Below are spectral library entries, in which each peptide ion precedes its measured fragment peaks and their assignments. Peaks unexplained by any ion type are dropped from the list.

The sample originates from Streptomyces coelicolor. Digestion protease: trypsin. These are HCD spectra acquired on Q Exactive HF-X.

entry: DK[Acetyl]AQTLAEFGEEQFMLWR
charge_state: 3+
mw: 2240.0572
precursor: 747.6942
Product m/z, Abundance, ion
101.071, 10, Q immonium
102.055, 29, E immonium
104.053, 10, M immonium
120.081, 100, F immonium
126.091, 51, K(ac)-NH3 immonium
159.091, 9, W immonium
173.091, 8, internal AE-CO
175.119, 44, y1
185.128, 6, internal LA
187.071, 16, internal GE
197.127, 5, internal TL-H2O
201.087, 11, internal AE
205.096, 8, internal FG
215.138, 7, internal TL
240.097, 9, internal EQ-H2O
258.108, 7, internal EQ
258.144, 9, a2
286.139, 27, b2
316.113, 6, internal GEE
334.139, 11, internal EFG
344.171, 7, y2-NH3
357.175, 19, b3
361.197, 37, y2
463.180, 6, internal EFGE
474.284, 32, y3
485.233, 8, b4
568.271, 9, b5-H2O
586.283, 14, b5
605.324, 28, y4
681.353, 8, b6-H2O
699.368, 12, b6
752.390, 47, y5
770.410, 10, b7
863.426, 10, y6-NH3
880.447, 29, y6
899.451, 10, b8
1009.495, 26, y7
1138.536, 10, y8
1195.556, 32, y9
1342.621, 10, y10
$$$$
How sure: confident

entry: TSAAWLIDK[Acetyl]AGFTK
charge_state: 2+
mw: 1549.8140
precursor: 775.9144
Product m/z, Abundance, ion
120.081, 83, F immonium
126.091, 100, K(ac)-NH3 immonium
129.102, 42, y1-H2O
130.086, 19, y1-NH3
143.118, 14, K(ac) immonium
147.113, 35, y1
159.076, 9, internal SA
159.091, 59, W immonium
161.092, 15, a2
171.076, 45, b2-H2O
189.086, 18, b2
201.123, 42, internal ID-CO
229.117, 16, internal ID
242.113, 76, b3-H2O
242.149, 10, internal K[Acetyl]A
248.160, 19, y2
258.124, 16, internal AW
260.124, 57, b3
286.140, 11, internal DK[Acetyl]
303.167, 10, a4
313.154, 14, b4-H2O
331.161, 38, b4
357.175, 26, internal DK[Acetyl]A
395.232, 12, y3
399.226, 13, internal IDK[Acetyl]
452.251, 40, y4
499.226, 15, b5-H2O
517.235, 14, b5
523.288, 31, y5
612.314, 11, b6-H2O
630.327, 12, b6
693.394, 32, y6
808.420, 62, y7
921.505, 88, y8
1034.587, 74, y9
1220.659, 31, y10
1291.705, 11, y11
$$$$
How sure: confident

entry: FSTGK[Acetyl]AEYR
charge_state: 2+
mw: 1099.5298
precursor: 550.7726
Product m/z, Abundance, ion
102.055, 4, E immonium
112.087, 3, R-NH3 immonium
120.081, 100, F immonium
126.091, 55, K(ac)-NH3 immonium
136.076, 21, Y immonium
143.118, 5, K(ac) immonium
158.092, 4, y1-NH3
159.076, 3, internal TG
175.119, 28, y1
207.112, 34, a2
217.098, 10, b2-H2O
228.134, 6, internal GK[Acetyl]
235.107, 12, b2
311.173, 4, internal TGK[Acetyl]-H2O
318.145, 5, b3-H2O
321.155, 5, y2-NH3
329.182, 5, internal TGK[Acetyl]
338.182, 24, y2
354.687, 6, y5^2+
424.717, 7, y7-H2O^2+
467.224, 10, y3
538.261, 40, y4
708.367, 14, y5
765.389, 44, y6
866.436, 41, y7
953.468, 26, y8
$$$$
How sure: confident